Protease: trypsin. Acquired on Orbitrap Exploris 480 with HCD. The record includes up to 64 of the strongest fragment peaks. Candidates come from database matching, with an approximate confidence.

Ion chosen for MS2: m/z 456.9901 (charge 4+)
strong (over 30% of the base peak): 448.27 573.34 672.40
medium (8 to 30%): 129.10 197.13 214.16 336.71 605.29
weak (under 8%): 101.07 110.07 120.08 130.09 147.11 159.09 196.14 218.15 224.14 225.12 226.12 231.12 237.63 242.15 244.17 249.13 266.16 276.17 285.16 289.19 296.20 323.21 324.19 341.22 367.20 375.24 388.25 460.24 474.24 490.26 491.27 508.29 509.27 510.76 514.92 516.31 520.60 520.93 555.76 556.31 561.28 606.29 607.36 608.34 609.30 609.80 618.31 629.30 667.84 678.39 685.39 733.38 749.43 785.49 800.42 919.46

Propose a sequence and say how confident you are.
1. KHPQVNTTWKDDVTR, probability 0.99

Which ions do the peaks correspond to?
Imm-Q: 101.07
Imm-H: 110.07
Imm-W: 159.09
b(4)-NH3^2+: 237.63
b(2)-NH3: 249.13
b(2): 266.16
y(2): 276.17
y(6)^2+: 367.20
y(3): 375.24
y(7)^2+: 460.24
b(4)-NH3: 474.24
y(4): 490.26
b(4): 491.27
y(8)^2+: 510.76
y(13)^3+: 520.60
y(9)^2+: 561.28
y(5): 605.29
y(10)-H2O^2+: 609.30
y(10)-NH3^2+: 609.80
y(10)^2+: 618.31
y(11)^2+: 667.84
y(6): 733.38
y(7): 919.46
Another precursor seems to contribute: QLVGQVAAK/2 at m/z 457.28, with y(1) 147.11, y(2) 218.15, b(2) 242.15, y(3) 289.19, b(3) 341.22, y(4) 388.25, y(5) 516.31, y(6) 573.34, y(7) 672.40, y(8) 785.49